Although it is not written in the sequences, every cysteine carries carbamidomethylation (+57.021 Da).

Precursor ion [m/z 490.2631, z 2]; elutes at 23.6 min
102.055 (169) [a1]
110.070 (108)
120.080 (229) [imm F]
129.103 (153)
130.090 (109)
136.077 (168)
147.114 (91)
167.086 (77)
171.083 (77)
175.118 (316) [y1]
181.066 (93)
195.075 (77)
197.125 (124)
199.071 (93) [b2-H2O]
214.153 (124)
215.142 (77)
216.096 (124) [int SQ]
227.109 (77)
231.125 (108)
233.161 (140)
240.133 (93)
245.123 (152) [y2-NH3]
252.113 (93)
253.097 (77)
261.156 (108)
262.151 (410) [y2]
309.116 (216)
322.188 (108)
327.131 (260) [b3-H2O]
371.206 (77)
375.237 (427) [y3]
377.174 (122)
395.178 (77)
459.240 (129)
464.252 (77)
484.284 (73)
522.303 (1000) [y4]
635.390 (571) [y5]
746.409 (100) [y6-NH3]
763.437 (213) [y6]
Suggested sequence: ESQIFISR
Confidence: firm, 99%
Other candidates: nothing close
Mods: none | Monoisotopic mass: 978.5134 Da | Precursor mass error: -1.8 ppm | Share of listed intensity explained: 59% | Backbone bonds with an ion: 6 of 7 | Residues the ladder does not order: E1-S2

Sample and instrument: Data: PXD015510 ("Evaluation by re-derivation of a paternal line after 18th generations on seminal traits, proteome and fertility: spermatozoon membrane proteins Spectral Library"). In terms of species, the sample is from Oryctolagus cuniculus cuniculus. The study asks whether 18 generations of selection for daily growth in a paternal rabbit line changed seminal traits, seminal plasma and sperm proteome, and fertility, comparing two groups re-derived from vitrified embryos. This dataset is the spectral library for spermatozoon membrane proteins, built from a pool of all membrane samples. The sample: strain: paternal line R; material: spermatozoa. Protease for the digest: trypsin. Instrument = TripleTOF 5600.